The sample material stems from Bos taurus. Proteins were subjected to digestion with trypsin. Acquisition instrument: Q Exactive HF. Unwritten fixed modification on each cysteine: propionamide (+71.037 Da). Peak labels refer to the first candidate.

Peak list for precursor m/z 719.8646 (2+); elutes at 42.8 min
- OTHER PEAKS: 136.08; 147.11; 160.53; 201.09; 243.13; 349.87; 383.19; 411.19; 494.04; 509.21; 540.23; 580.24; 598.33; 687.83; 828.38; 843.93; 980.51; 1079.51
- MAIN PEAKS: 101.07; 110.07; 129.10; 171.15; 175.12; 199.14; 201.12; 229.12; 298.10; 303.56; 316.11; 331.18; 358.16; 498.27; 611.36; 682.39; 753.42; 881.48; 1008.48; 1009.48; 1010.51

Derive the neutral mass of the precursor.
The expression (m/z − 1.00728) × 2 evaluates to 1437.715 Da.

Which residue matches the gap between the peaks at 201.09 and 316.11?
The gap amounts to 115.02; the matching residue is aspartate (D) at residue mass 115.03.

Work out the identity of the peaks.
175.12 (y1 +R), 498.27 (y4 +PPE), 682.39 (y6 +AL), 753.42 (y7 +A), 881.48 (y8 +Q), 201.09 (b2 +EA), 316.11 (b3 +D), 828.38 (b8), 298.10 (b3-H2O), 411.19 (b4-H2O), 540.23 (b5-H2O), 201.12 (internal DL-CO), 229.12 (internal DL), 243.13 (internal LE), 358.16 (internal DLE), 101.07 (imm(Q))

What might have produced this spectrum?
1. EADLEQAALPPER - 99%

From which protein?
TMX4 protein (TMX4, A6H732), residues 25 to 37.

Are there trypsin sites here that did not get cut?
No missed sites.

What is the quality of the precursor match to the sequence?
With a calculated m/z of 719.8623, the error comes to +3.2 ppm.

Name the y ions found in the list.
y1, y4, y6, y7 and y8.